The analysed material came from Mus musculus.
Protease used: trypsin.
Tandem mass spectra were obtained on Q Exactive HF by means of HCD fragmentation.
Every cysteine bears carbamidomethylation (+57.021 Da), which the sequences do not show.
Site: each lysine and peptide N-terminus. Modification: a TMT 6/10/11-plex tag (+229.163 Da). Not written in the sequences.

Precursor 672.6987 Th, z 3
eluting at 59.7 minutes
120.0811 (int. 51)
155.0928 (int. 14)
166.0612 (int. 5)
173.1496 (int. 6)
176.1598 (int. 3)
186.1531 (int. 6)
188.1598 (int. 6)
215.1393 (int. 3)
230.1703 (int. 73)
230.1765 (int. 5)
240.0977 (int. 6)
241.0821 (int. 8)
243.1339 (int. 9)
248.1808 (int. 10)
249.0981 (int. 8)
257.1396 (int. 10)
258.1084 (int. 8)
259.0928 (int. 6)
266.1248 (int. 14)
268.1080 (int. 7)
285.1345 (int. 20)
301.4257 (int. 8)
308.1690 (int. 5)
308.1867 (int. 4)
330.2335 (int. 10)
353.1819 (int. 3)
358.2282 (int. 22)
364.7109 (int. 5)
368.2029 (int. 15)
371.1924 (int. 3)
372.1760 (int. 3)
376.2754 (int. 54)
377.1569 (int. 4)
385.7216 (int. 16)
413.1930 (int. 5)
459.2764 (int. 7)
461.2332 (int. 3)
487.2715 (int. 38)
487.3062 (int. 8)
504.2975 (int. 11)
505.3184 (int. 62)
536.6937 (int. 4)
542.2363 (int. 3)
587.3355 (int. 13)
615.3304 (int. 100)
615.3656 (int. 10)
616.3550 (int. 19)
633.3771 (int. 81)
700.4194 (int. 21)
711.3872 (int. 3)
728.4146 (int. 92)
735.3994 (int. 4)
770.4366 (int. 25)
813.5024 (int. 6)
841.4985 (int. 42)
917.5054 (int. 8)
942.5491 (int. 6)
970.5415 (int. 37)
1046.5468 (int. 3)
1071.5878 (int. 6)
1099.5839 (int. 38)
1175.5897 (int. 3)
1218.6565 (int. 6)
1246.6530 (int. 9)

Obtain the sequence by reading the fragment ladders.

Precursor m/z = 672.6987, charge = 3+, neutral mass = 2015.074 Da.

The y ladder begins at 19.018 (water plus a proton) and is read from the C-terminus:
y1 376.2754: +357.2576 = K(+229.16)
y2 505.3184: +129.0430 = E
y3 633.3771: +128.0587 = Q
y4 770.4366: +137.0595 = H
y5 917.5054: +147.0688 = F
y6 1046.5468: +129.0414 = E
y7 1175.5897: +129.0429 = E
Step from the final y ion to the whole peptide (MH+): 840.49 = an unread stretch

The b ladder begins at 1.007 (a proton) and is read from the N-terminus:
b1 358.2282: +357.2209 = Q with the terminal +229.16
b2 487.2715: +129.0433 = E
b3 615.3304: +128.0589 = Q
b4 728.4146: +113.0842 = L/I
b5 841.4985: +113.0839 = L/I
b6 970.5415: +129.0430 = E
b7 1099.5839: +129.0424 = E
b8 1246.6530: +147.0691 = F

Assigned peptide QEQLLEEFHQEK, theoretical mass 2015.073 Da. Note that the steps do not separate L from I.

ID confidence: almost certain
Peak assignments: 120.0811 [imm F], 215.1393 [int(LE-CO)], 230.1703 [tag ion], 240.0977 [int(EQ-H2O)], 241.0821 [int(EE-H2O)], 243.1339 [int(LE)], 257.1396 [int(FH-CO)], 258.1084 [int(EQ)], 259.0928 [int(EE)], 266.1248 [int(HQ)], 285.1345 [int(FH)], 308.1867 [y3-H2O++], 330.2335 [a1+], 353.1819 [int(EQL-H2O)], 358.2282 [b1+], 371.1924 [int(EQL)], 372.1760 [int(LEE)], 376.2754 [y1+], 385.7216 [y4++], 413.1930 [int(FHQ)], 459.2764 [a2+], 487.2715 [b2+], 487.3062 [y2-H2O+], 505.3184 [y2+], 542.2363 [int(EFHQ)], 587.3355 [a3+], 615.3304 [b3+], 615.3656 [y3-H2O+], 616.3550 [y3-NH3+], 633.3771 [y3+], 700.4194 [a4+], 711.3872 [b4-NH3+], 728.4146 [b4+], 770.4366 [y4+], 813.5024 [a5+], 841.4985 [b5+], 917.5054 [y5+], 942.5491 [a6+], 970.5415 [b6+], 1046.5468 [y6+], 1071.5878 [a7+], 1099.5839 [b7+], 1175.5897 [y7+], 1218.6565 [a8+], 1246.6530 [b8+]